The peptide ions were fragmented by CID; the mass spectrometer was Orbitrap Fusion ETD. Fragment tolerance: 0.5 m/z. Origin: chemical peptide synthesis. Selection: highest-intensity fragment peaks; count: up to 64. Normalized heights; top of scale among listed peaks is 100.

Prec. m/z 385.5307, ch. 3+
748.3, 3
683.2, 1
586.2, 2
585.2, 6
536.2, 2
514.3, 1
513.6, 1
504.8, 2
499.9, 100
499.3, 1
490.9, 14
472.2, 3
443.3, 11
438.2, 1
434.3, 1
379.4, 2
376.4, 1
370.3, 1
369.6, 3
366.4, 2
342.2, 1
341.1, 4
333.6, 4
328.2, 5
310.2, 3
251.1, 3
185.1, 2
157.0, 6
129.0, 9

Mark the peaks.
{"341.1": "y3 +GHK", "472.2": "y4 +M", "310.2": "y5^2 +F", "748.3": "y6 +E", "443.3": "y7^2 +H", "499.9": "y8^2 +I", "157.0": "b2 +GV", "536.2": "b5 +IHE", "683.2": "b6 +F", "490.9": "y8-H2O^2", "129.0": "a2 or y1-H2O"}

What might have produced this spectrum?
GVIHEFMGHK (99%)

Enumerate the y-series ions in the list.
y3, y4, y5, y6, y7 and y8.

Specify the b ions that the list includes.
b2, b5 and b6.

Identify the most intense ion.
The ion y8^2 gives the peak at m/z 499.9; it corresponds to the last 8 residues (IHEFMGHK), charge 2+.

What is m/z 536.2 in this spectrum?
m/z: 536.2 | Ion: b5 | Description: the first 5 residues (GVIHE), charge 1+